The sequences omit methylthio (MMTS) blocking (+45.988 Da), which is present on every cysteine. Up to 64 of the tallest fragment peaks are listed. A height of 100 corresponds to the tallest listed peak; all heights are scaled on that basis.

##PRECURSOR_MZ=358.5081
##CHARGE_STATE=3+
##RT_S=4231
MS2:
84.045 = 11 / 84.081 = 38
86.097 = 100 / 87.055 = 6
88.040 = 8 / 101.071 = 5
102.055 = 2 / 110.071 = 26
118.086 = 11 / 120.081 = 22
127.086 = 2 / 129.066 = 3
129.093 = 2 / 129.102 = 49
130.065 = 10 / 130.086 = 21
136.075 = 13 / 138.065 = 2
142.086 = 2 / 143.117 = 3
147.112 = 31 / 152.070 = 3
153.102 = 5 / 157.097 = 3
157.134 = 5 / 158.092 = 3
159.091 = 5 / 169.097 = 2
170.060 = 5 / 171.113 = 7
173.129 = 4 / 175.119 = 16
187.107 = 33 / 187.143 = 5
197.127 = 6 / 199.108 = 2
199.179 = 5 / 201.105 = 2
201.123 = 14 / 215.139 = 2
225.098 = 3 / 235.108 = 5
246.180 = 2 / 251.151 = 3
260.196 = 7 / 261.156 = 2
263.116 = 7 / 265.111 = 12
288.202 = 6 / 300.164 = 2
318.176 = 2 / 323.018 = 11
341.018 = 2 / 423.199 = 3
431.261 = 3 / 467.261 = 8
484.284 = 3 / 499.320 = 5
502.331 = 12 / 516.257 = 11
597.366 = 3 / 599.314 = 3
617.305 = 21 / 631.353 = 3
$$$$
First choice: DLHEWM(+15.99)VK
Chance of being right: 85%
PTMs: oxidation on M6
Elemental formula: C48H72N12O14S
Monoisotopic mass: 1072.5012 Da
Intensity explained: 49%
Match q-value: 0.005
Precursor neutral mass: 1072.502 Da
Stretches of unproven order: D1-L2, H3-M6
Explained peaks: imm. E-H2O = 84.05, imm. K-NH3 = 84.08, imm. L/I = 86.10, a1+ = 88.04, imm. E = 102.06, imm. H = 110.07, y1-H2O+ = 129.10, y1-NH3+ = 130.09, y1+ = 147.11, imm. W = 159.09, a2+ = 201.12, y2+ = 246.18, y6++ = 423.20

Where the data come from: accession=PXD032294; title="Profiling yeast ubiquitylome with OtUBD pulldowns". organism=Saccharomyces cerevisiae. Experimental condition: material: whole cell lysate, affinity pulldown eluate; medium: YPD; time: mid-exponential phase. Proteolytic enzyme: trypsin. Source instrument: Q Exactive.